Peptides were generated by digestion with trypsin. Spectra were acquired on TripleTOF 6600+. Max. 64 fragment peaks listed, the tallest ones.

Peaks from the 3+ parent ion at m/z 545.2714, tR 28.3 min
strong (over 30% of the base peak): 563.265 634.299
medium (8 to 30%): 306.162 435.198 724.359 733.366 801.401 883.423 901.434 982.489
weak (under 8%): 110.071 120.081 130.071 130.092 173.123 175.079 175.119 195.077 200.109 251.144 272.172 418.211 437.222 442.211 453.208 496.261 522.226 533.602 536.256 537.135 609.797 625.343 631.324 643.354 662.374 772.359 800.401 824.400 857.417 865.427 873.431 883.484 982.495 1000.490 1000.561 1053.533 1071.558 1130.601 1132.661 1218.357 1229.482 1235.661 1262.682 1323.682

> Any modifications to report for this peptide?
Modifications to report: none.

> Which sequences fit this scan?
SDLHSLFTVAQEMR (prob. 99%)

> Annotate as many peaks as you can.
m/z 634.299: y5
m/z 563.265: y4
m/z 435.198: y3
m/z 883.423: b8-H2O
m/z 901.434: b8
m/z 733.366: y6
m/z 306.162: y2
m/z 110.071: immonium H
m/z 120.081: immonium F
m/z 175.119: y1
m/z 442.211: b8-H2O^2+
m/z 453.208: b4
m/z 522.226: b5-H2O
m/z 800.401: b7
m/z 982.495: b9-H2O
m/z 1053.533: b10-H2O
m/z 1071.558: b10